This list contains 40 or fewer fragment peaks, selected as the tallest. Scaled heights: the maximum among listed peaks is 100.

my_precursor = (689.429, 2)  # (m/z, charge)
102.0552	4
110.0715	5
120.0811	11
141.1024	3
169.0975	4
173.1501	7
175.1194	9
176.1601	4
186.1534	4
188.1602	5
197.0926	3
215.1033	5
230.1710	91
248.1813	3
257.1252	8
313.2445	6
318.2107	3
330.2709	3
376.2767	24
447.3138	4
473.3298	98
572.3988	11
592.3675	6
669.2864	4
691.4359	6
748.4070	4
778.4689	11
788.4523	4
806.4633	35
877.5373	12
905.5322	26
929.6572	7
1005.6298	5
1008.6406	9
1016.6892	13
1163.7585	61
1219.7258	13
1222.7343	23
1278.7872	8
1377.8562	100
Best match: VDFSK[TMT6plex]VPK[TMT6plex] (0.99)
Mods: a TMT 6/10/11-plex tag on K5 and a TMT 6/10/11-plex tag on K8 | Bond coverage: 7 of 7 | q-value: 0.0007 | Species: Homo sapiens | Precursor neutral mass: 1376.843 Da
Fragment assignments:
immonium F: 120.0811
b2-H2O: 197.0926
b2: 215.1033
tag ion: 230.1710
y1: 376.2767
y2: 473.3298
y3: 572.3988
int(FSK[TMT6plex]): 592.3675
int(FSK[TMT6plex]V): 691.4359
a5: 778.4689
b5-H2O: 788.4523
b5: 806.4633
a6: 877.5373
b6: 905.5322
y4: 929.6572
y5: 1016.6892
y6: 1163.7585
y7: 1278.7872
p: 1377.8562

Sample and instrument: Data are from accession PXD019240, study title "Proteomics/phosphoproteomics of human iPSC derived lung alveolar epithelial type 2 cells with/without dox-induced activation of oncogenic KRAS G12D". Source organism: Homo sapiens. The sample: strain: iPSC line with NKX2-1 GFP and SFTPC tdTomato reporters; material: iPSC-derived alveolar epithelial type 2 cells; genotype: doxycycline-inducible KRAS G12D in AAVS1; extract: whole proteome; tmt mix: doxycycline vs vehicle. The protease here was trypsin. What were the spectra measured on? Q Exactive HF-X. Fragments with a clear isotope pattern were recalculated as singly charged ions.